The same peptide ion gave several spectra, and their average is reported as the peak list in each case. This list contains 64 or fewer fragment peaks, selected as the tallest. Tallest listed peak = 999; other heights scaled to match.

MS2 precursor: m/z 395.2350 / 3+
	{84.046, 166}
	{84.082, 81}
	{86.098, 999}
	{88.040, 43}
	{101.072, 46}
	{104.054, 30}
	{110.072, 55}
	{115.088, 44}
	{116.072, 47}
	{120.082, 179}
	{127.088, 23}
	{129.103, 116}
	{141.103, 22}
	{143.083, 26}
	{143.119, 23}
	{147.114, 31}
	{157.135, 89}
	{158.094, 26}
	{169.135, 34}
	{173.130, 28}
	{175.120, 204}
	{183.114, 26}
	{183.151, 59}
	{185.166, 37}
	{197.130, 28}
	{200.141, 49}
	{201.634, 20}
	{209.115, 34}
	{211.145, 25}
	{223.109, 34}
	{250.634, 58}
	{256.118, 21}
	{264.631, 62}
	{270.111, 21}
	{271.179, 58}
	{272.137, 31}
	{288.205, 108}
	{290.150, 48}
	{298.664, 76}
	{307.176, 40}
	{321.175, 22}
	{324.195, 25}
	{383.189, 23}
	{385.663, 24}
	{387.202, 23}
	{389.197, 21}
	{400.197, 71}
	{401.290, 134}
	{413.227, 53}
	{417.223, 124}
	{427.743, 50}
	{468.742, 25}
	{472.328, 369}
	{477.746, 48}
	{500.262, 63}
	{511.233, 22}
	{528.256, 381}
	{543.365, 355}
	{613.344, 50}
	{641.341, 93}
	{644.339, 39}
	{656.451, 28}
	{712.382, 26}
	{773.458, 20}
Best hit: DRQQLAALIR
Certainty: 99%
Formula: C50H90N18O15
Explained intensity: 67%
Backbone bonds with an ion: 8 of 9
Residues the ladder does not order: D1-R2
Interpreted peaks:
84.046,imm Q-NH3
86.098,imm L/I
88.040,a1
101.072,imm Q
115.088,AA-CO internal
143.083,AA internal
158.094,y1-NH3
175.120,y1
256.118,b4-NH3++
264.631,b4++
271.179,y2-NH3
272.137,b2
288.205,y2
321.175,b5++
400.197,b3
401.290,y3
413.227,RQQ internal
472.328,y4
500.262,a4
511.233,b4-NH3
528.256,b4
543.365,y5
613.344,a5
641.341,b5
656.451,y6
712.382,b6

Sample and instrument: The sample was obtained from Escherichia coli. Method used for fragmentation: HCD.